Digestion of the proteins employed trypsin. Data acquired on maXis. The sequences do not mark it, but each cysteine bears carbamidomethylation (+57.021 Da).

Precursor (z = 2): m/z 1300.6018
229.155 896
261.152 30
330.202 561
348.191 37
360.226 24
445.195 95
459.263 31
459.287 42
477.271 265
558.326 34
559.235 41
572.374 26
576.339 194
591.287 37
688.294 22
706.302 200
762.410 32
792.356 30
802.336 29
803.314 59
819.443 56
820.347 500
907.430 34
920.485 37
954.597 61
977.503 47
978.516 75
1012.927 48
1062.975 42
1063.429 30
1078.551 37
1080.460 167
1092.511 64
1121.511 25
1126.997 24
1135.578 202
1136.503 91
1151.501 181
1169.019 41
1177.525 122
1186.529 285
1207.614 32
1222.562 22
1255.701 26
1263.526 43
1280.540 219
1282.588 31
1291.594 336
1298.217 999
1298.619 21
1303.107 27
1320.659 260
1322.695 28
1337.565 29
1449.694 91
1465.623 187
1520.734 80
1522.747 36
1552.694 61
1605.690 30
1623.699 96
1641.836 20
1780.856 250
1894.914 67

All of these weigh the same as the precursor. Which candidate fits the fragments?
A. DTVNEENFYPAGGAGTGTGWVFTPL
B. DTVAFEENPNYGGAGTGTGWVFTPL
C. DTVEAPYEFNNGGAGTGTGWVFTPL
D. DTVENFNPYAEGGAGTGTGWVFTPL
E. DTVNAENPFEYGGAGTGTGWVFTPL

D; DTVENFNPYAEGGAGTGTGWVFTPL.

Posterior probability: 0.99
Fragment matches:
y2	229.155
y3	330.202
VFT internal	348.191
b4	445.195
y4-H2O	459.263
y4	477.271
y5-H2O	558.326
b5	559.235
y5	576.339
b6-H2O	688.294
b6	706.302
y6	762.410
a7	792.356
b7-H2O	802.336
b7-NH3	803.314
y7	819.443
b7	820.347
y8	920.485
y9	977.503
b9-NH3	1063.429
y10	1078.551
b9	1080.460
y11	1135.578
b10	1151.501
b11-NH3	1263.526
b11	1280.540
p-H2O^2+	1291.594
y14	1320.659
b12	1337.565
y15	1449.694
b14	1465.623
y16	1520.734
b16-H2O	1605.690
b16	1623.699
y18	1780.856
y19	1894.914